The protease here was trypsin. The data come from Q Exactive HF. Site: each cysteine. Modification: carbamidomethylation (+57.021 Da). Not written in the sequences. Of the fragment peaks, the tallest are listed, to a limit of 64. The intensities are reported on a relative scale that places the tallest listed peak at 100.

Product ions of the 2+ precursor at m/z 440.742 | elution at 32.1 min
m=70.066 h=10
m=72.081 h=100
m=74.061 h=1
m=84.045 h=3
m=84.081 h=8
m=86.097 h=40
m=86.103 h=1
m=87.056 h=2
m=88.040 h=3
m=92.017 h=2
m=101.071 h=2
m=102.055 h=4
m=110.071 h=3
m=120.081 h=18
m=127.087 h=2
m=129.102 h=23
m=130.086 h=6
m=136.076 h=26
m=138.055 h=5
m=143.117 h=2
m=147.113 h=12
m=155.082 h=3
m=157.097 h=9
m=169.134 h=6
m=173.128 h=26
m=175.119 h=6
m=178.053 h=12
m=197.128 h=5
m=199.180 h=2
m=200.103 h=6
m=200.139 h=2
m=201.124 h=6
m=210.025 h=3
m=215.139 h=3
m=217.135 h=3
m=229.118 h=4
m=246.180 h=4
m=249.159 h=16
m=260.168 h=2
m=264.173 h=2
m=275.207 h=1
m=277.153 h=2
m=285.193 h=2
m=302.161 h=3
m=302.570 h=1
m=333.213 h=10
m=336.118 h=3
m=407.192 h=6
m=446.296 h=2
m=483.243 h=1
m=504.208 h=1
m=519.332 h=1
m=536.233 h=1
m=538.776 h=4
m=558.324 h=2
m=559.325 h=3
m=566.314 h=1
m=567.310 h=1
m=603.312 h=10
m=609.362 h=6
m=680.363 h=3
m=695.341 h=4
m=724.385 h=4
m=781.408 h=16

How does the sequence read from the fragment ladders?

Neutral precursor mass: 879.469 Da, from m/z 440.742 at charge 2+.

y series read C-terminus first; origin at water plus a proton (19.018):
y1 147.113: +128.095 = K
y2 246.180: +99.067 = V
y3 333.213: +87.033 = S
y4 446.296: +113.083 = L/I
y5 609.362: +163.066 = Y
y6 724.385: +115.023 = D
y7 781.408: +57.023 = G
Subtracting the last y ion from MH+: 99.07 = V

The matched sequence, VGDYLSVK, has a theoretical mass of 879.470 Da. The ladders do not distinguish L from I.

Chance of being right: 99%
Ions assigned:
y1	147.11
y2	246.18
y3	333.21
y4	446.30
y5	609.36
y6	724.39
y7	781.41
b2	157.10
y1-NH3	130.09
y4-NH3++	215.14
a2	129.10
LS-CO internal	173.13
LS internal	201.12
YL-CO internal	249.16
YL internal	277.15
GDY internal	336.12
imm V	72.08
imm K-NH3	84.08
imm L/I	86.10
imm D	88.04
imm Y	136.08